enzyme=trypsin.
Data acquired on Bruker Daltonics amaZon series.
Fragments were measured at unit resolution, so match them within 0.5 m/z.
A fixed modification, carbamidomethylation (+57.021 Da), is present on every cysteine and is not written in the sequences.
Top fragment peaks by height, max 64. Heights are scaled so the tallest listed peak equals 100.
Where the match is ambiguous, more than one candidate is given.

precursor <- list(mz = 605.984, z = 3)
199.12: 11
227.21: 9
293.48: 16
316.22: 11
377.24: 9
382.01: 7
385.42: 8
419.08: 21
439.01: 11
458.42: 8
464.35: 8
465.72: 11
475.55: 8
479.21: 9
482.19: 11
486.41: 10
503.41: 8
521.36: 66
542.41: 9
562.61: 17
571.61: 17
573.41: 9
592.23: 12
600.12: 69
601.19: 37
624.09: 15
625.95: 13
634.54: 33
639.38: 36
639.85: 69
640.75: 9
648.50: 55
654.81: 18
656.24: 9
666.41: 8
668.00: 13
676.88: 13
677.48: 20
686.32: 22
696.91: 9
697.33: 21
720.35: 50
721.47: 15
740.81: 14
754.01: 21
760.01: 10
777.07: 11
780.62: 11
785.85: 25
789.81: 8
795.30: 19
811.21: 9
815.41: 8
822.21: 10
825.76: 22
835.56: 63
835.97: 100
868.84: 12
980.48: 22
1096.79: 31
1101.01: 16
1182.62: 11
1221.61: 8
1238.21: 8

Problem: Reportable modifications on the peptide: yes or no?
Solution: None.

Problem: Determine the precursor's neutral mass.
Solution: 1814.930 Da. Working: subtract the proton mass 1.00728 from the m/z, then multiply by 3.

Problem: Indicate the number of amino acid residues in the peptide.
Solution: A total of 17 residues.

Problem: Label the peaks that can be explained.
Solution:
377.24,y3 +MVK
464.35,y4 +S
521.36,y5 +G
634.54,y6 +I
419.08,y8++ +DS
475.55,y9++ +I
795.30,y15++
227.21,b2 +II
980.48,b9
1182.62,b11 +DS
648.50,b12++ +I
676.88,b13++ +G
720.35,b14++ +S
785.85,b15++ +M
835.56,b16++ +V
503.41,y5-H2O
639.38,b12-H2O++
668.00,b13-H2O++
777.07,b15-H2O++
199.12,a2

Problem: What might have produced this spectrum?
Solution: IIGFADYSIDSIGSMVK
Posterior probability: 0.99

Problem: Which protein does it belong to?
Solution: Quinone interacting membrane bound oxidoreductase, subunit B (qmoB, A0A975GFQ6), residues 613 to 629.

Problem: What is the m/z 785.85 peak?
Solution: m/z 785.85 is due to b15++, that is, the first 15 residues (IIGFADYSIDSIGSM), charge 2+.

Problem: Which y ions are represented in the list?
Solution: y3, y4, y5, y6, y8, y9 and y15.

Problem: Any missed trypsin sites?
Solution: No, none.